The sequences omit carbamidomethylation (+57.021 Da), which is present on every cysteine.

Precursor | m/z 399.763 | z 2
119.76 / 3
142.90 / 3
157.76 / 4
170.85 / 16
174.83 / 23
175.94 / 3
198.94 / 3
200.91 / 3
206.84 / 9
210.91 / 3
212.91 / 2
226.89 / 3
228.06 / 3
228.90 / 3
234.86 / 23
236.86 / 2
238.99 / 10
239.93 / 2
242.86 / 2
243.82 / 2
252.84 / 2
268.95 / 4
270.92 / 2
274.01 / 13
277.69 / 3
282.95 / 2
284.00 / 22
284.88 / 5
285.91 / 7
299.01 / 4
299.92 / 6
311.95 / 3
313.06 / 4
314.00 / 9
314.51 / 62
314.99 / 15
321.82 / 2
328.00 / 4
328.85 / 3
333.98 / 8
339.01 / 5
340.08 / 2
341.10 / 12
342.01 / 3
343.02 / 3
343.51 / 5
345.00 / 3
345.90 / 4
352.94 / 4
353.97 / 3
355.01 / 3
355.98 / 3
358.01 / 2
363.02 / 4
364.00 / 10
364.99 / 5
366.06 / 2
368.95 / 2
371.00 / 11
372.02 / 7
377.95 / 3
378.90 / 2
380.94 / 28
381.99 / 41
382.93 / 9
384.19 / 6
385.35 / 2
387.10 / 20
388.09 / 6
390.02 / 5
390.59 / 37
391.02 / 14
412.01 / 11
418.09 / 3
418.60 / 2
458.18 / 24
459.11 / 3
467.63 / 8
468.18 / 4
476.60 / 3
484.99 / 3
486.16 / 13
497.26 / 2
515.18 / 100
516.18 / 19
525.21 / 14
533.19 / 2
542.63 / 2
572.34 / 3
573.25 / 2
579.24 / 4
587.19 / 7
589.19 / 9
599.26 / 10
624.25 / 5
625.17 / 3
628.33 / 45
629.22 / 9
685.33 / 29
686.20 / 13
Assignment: LGLGALVR
Assignment confidence: secure
Modified residues: none | Molecular formula: C36H67N11O9 | Monoisotopic mass: 797.5123 Da | Intensity explained: 53% | Bond coverage: 7 of 7 | Stretches of unproven order: none
Matched peaks:
- y1+, 174.83
- y2+, 274.01
- y3+, 387.10
- y4+, 458.18
- y5+, 515.18
- y6+, 628.33
- y6++, 314.51
- y7+, 685.33
- b2+, 170.85
- b3+, 284.00
- b4+, 341.10
- b5+, 412.01
- b6+, 525.21
- b7+, 624.25
- prec-H2O++, 390.59
- y3+ 13C, 388.09
- y4+ 13C, 459.11
- y5+ 13C, 516.18
- b7+ 13C, 625.17
- y6+ 13C, 629.22
- y7+ 13C, 686.20

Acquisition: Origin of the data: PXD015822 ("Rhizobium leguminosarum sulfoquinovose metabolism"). Source species: Rhizobium cf. leguminosarum. Conditions of this sample: material: whole cell lysate; treatment: sulfoquinovose. Proteins were subjected to digestion with trypsin. Fragmentation was carried out by CID, with LTQ Orbitrap Elite as the instrument. MS2 resolution: low (0.5 m/z tolerance).